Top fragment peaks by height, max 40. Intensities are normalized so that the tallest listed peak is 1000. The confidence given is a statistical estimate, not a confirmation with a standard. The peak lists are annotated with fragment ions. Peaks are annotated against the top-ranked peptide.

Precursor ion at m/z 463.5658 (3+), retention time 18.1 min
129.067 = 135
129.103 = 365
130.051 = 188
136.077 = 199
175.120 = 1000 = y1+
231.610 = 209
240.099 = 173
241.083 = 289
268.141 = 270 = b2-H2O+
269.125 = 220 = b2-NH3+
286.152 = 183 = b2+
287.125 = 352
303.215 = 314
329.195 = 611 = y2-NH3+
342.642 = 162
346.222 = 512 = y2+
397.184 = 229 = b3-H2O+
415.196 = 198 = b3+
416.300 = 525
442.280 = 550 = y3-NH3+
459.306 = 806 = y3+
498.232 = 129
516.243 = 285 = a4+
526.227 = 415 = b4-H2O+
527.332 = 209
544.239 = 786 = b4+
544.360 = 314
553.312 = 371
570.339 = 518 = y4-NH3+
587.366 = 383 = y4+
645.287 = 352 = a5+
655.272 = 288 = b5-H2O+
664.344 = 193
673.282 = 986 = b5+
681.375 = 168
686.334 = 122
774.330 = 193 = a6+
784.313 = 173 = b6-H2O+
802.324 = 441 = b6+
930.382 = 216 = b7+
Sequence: EREEEEQLK(carb)R (confidence 90%)
Modified residues: carbamylation on K9
Calculated mass: 1387.6692 Da
Mass error: +4.6 ppm
Explained intensity: 69%
Cleavages seen: 8 of 9
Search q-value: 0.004
From protein: Gap junction alpha-3 protein (GJA3, Q9Y6H8)
Residues: 108-117
Species: Homo sapiens
Residues the ladder does not order: E1-R2

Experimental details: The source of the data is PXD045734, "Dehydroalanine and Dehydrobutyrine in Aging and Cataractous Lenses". Sample from Homo sapiens. The protease here was trypsin. Which instrument and fragmentation? Q Exactive and HCD.